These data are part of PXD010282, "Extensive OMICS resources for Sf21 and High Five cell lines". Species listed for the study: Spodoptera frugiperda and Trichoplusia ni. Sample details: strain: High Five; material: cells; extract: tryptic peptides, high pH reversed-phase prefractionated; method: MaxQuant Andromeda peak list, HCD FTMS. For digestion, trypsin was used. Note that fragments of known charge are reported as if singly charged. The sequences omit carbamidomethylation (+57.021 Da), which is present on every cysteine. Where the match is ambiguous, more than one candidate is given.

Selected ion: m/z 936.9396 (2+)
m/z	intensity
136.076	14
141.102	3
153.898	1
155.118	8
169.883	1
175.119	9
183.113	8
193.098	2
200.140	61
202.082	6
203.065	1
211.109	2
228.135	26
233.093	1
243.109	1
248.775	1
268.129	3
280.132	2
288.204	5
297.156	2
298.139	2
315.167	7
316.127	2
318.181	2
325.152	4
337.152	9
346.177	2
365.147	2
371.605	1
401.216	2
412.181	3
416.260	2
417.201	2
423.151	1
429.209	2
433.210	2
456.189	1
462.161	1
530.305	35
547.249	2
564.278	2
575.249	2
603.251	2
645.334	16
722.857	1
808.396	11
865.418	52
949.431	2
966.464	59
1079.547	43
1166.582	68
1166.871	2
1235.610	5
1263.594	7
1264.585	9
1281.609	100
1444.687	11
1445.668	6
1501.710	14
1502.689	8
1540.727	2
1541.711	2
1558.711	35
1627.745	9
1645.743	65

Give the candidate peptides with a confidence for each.
NISGGYN(deam)SLTGYDNQIR
Confidence: firm
Runners-up: none found

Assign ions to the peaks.
1281.609 is y11, 1166.582 is y10, 1645.743 is y15, 200.140 is a2, 966.464 is y8, 865.418 is y7, 1079.547 is y9, 1558.711 is y14, 530.305 is y4, 228.135 is b2, 645.334 is y5, 136.076 is imm Y, 1501.710 is y13, 808.396 is y6, 1444.687 is y12, 175.119 is y1, 1627.745 is y15-H2O, 1264.585 is y11-NH3, 1263.594 is y11-H2O, 315.167 is b3, 202.082 is SGG internal, 288.204 is y2, 412.181 is b5-NH3, 297.156 is b3-H2O, 575.249 is b6-NH3, 211.109 is b2-NH3, 401.216 is a5, 949.431 is y8-NH3, 429.209 is b5, 298.139 is b3-NH3, 416.260 is y3, 365.147 is SGGY internal, 417.201 is N(deam)SLT internal, 423.151 is GYN(deam)S internal, 243.109 is NQ internal, 203.065 is N(deam)S internal

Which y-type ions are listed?
y1, y2, y3, y4, y5, y6, y7, y8, y9, y10, y11, y12, y13, y14 and y15.